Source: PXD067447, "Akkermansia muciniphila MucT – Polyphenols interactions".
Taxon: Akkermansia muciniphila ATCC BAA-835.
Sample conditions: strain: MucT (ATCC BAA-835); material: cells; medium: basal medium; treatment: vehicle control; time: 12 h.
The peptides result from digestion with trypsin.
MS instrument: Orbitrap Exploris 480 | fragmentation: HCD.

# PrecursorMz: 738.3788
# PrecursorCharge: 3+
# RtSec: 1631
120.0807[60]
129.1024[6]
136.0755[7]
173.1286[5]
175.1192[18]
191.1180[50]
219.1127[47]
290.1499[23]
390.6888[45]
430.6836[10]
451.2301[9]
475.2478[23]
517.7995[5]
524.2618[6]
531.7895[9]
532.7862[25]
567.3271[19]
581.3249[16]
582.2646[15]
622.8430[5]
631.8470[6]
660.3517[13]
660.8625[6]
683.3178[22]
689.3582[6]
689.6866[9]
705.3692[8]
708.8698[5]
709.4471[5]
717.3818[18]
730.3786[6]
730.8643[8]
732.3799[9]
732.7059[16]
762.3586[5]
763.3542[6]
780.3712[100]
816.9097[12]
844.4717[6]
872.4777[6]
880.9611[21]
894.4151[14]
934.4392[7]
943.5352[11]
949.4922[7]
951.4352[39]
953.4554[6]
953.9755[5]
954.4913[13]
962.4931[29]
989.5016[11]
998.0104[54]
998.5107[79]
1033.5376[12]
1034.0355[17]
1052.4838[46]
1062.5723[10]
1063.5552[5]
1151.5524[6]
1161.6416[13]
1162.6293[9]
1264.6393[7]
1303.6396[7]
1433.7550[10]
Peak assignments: 120.0807 [imm(F)]; 136.0755 [imm(Y)]; 175.1192 [y1]; 191.1180 [a2]; 219.1127 [b2]; 290.1499 [b3]; 390.6888 [y6^2]; 451.2301 [y3]; 475.2478 [b8^2]; 531.7895 [b9^2]; 581.3249 [b10^2]; 582.2646 [y4]; 622.8430 [b11-H2O^2]; 631.8470 [b11^2]; 683.3178 [y5]; 689.3582 [y18^3]; 689.6866 [y18^3 iso1]; 708.8698 [b13-NH3^2]; 717.3818 [b13^2]; 732.3799 [parent-H2O^3]; 732.7059 [parent-NH3^3]; 762.3586 [y6-H2O]; 780.3712 [y6]; 816.9097 [y14^2]; 880.9611 [y15^2]; 894.4151 [y7]; 949.4922 [b8]; 951.4352 [y8]; 953.9755 [y16-NH3^2]; 962.4931 [y16^2]; 989.5016 [y17-NH3^2]; 998.0104 [y17^2]; 998.5107 [y17^2 iso1]; 1033.5376 [y18^2]; 1034.0355 [y18^2 iso1]; 1052.4838 [y9]; 1062.5723 [b9]; 1151.5524 [y10]; 1161.6416 [b10]; 1264.6393 [y11]; 1433.7550 [b13]
Best hit: FAAYKRPDLVTGNPTMFER - 99%
PTMs: none
Theoretical neutral mass: 2212.1099 Da
Error: +2.1 ppm
Bonds covered: 15 of 18
Protein match: Alpha-glucan phosphorylase (Amuc_0235, B2UMC9)
Species: Akkermansia muciniphila
Residues the ladder does not order: R6-D8, F17-E18